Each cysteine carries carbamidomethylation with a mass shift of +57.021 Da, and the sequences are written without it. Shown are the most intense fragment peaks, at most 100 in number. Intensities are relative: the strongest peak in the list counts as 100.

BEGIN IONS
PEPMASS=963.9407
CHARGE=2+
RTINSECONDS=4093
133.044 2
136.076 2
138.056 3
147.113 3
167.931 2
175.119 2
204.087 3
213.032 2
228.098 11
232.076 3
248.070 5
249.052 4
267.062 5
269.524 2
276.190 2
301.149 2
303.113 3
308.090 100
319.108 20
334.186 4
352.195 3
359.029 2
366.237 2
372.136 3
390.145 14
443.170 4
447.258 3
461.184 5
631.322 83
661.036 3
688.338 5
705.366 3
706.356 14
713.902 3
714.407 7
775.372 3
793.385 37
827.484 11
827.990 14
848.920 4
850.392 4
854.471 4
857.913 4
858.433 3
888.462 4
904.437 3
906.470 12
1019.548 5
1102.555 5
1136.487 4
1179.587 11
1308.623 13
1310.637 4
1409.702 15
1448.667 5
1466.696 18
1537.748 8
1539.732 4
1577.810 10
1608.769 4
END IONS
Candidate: no peptide assigned

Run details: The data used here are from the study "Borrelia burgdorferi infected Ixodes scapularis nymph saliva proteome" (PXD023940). Sample conditions: organism: Ixodes scapularis; material: saliva. The sample was digested using trypsin. Spectra were acquired on Q Exactive.